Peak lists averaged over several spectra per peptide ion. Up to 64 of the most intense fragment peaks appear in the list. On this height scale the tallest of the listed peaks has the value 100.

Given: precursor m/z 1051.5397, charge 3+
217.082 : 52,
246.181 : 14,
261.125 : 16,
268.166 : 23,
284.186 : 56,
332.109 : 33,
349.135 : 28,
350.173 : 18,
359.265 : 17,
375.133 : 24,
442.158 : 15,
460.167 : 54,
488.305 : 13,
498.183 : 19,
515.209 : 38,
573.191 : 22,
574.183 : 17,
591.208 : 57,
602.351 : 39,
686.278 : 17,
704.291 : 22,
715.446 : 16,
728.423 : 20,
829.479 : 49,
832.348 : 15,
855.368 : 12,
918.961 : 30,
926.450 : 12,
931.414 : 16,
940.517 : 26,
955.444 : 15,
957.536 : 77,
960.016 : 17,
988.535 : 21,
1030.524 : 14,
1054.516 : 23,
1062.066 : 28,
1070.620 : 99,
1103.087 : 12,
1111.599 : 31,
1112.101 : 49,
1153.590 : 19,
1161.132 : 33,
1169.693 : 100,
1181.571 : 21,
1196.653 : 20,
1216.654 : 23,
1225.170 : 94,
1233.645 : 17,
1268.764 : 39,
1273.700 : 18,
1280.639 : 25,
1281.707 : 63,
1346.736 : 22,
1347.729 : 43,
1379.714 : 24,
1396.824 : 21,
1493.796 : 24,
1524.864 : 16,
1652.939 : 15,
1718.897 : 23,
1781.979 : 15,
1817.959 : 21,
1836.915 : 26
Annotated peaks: 246.18 is y2 +VK; 359.27 is y3 +L; 488.31 is y4 +E; 602.35 is y5 +N; 829.48 is y7 +NI; 957.54 is y8 +Q; 1070.62 is y9 +I; 1169.69 is y10 +V; 1268.76 is y11 +V; 1396.82 is y12 +Q; 1524.86 is y13 +Q; 1652.94 is y14 +Q; 1781.98 is y15 +E; 960.02 is y16^2+ +H; 988.54 is y17^2+ +G; 1062.07 is y18^2+ +F; 1111.60 is y19^2+ +V; 1161.13 is y20^2+ +V; 1196.65 is y21^2+ +A; 1225.17 is y22^2+ +G; 1281.71 is y23^2+ +L; 217.08 is b2 +SE; 332.11 is b3 +D; 460.17 is b4 +Q; 591.21 is b5 +M; 704.29 is b6 +L; 832.35 is b8 +GA; 931.41 is b9 +V; 940.52 is y8-NH3; 1103.09 is y19-NH3^2+; 1216.65 is y22-NH3^2+; 442.16 is b4-H2O; 573.19 is b5-H2O; 574.18 is b5-NH3; 686.28 is b6-H2O; 375.13 is int DQM; 1112.10 is y19^2+ isotope
Likeliest peptide: SEDQMLGAVVFGHEQQQVVIQNINELVK (confident, 99%)
PTMs: none; Elemental formula: C137H222N38O45S; Monoisotopic mass: 3151.5972 Da; Source protein: Polyribonucleotide nucleotidyltransferase (pnp, P05055); Protein positions: 197-224

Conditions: The sample derives from Escherichia coli. The experiment used HCD for fragmentation.